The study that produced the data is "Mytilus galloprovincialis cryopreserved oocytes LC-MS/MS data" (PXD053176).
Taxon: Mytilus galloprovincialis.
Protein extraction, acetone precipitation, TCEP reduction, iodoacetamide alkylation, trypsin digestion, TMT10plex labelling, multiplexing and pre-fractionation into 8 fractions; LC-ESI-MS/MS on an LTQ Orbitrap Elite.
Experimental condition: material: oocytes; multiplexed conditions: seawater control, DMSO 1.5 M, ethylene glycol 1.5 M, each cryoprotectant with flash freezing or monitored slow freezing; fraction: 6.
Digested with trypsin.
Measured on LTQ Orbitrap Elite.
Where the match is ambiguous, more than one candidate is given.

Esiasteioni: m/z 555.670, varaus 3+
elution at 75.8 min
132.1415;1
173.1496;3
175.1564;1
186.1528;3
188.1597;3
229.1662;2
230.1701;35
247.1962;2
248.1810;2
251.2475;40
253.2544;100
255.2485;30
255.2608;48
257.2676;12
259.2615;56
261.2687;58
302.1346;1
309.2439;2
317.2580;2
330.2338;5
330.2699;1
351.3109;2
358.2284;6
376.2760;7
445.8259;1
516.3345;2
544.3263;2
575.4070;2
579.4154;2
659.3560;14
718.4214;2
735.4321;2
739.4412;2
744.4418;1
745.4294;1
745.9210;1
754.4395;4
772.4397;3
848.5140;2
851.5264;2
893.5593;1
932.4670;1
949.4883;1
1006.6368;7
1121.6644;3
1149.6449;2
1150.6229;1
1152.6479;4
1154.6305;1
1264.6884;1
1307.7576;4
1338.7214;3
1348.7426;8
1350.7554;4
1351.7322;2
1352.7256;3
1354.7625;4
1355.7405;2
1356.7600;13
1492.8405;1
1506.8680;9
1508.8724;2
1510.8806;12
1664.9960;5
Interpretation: [TMT6plex]-QSVDLC[Carbamidomethyl]K[TMT6plex]K[TMT6plex]
Confidence: 0.90
Could also be: -
Elemental formula: C64[13C]12H132N15[15N]3O20S
Calculated monoisotopic mass: 1663.9900 Da
Share of listed intensity explained: 18%
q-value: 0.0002
Neutral mass: 1663.988 Da
Peak assignments: y1 at 376.2760, y3 at 893.5593, y4 at 1006.6368, y5 at 1121.6644, y7 at 1307.7576, b1 at 358.2284, b3 at 544.3263, b4 at 659.3560, b5 at 772.4397, b6 at 932.4670, b5-H2O at 754.4395, a1 at 330.2338, a3 at 516.3345, a5 at 744.4418, p at 1664.9960, whole tag at 230.1701